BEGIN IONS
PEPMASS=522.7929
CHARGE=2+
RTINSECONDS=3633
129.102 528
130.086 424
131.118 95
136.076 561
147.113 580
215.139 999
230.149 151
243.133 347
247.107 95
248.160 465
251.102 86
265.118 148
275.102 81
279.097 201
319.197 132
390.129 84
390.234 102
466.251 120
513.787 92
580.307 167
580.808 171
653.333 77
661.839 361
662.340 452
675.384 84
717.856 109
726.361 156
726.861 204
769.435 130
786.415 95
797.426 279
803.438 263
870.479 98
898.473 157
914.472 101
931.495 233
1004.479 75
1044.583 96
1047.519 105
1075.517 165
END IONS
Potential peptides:
  LQQREAATK: 99%
Modified residues: none; Backbone bonds with an ion: 7 of 8; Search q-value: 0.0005; Peptide ends: one end was not made by the enzyme; Order taken from the database: R4-E5
Assignments: {"y1": 147.11, "y2": 248.16, "y3": 319.20, "y4": 390.23, "y6": 675.38, "y7": 803.44, "y8": 931.50, "y8^2": 466.25, "b7": 797.43, "b8": 898.47, "y1-H2O": 129.10, "y1-NH3": 130.09, "y2-H2O": 230.15, "y7-NH3": 786.42, "y8-NH3": 914.47, "a7": 769.44, "a8": 870.48, "parent-H2O^2": 513.79, "parent": 1044.58}

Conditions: Proteolysis: trypsin. Run on Orbitrap Exploris 480, fragmented with HCD.